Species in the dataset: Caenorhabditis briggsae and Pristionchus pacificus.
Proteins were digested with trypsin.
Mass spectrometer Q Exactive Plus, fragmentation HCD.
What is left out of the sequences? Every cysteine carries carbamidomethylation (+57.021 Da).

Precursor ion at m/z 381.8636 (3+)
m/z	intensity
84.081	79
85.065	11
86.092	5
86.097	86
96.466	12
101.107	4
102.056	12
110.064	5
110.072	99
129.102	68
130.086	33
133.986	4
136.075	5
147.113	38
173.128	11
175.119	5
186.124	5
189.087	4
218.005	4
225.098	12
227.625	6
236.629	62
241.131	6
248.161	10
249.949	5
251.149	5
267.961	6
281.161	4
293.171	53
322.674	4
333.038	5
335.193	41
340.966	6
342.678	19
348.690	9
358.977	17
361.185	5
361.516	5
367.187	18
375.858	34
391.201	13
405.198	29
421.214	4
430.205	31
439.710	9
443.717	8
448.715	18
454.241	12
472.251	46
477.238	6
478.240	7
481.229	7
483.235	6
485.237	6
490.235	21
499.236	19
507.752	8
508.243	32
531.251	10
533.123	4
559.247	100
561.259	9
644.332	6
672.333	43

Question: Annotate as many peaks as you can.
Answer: 147.11 is y1 +K, 248.16 is y2 +T, 335.19 is y3 +S, 472.25 is y4 +H, 236.63 is y4^2+, 293.17 is y5^2+ +I, 443.72 is y8^2+ +GDE, 430.21 is b4, 559.25 is b5 +E, 672.33 is b6 +I, 405.20 is b7^2+ +H, 448.72 is b8^2+ +S, 499.24 is b9^2+ +T, 129.10 is y1-H2O, 130.09 is y1-NH3, 454.24 is y4-H2O, 227.63 is y4-H2O^2+, 348.69 is y6-H2O^2+, 241.13 is b2-NH3, 439.71 is b8-H2O^2+, 490.24 is b9-H2O^2+, 531.25 is a5, 644.33 is a6, 375.86 is parent-H2O^3+, 189.09 is int ST, 225.10 is int HS, 251.15 is int IH, 84.08 is imm K-NH3, 86.10 is imm L/I, 101.11 is imm K, 102.06 is imm E, 110.07 is imm H

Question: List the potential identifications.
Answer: TRGDEIHSTK
Posterior probability: 99%

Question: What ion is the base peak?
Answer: At m/z 559.247: b5, corresponding to the first 5 residues (TRGDE), charge 1+.

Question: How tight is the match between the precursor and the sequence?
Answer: A theoretical m/z of 381.8633 puts the error at +0.8 ppm.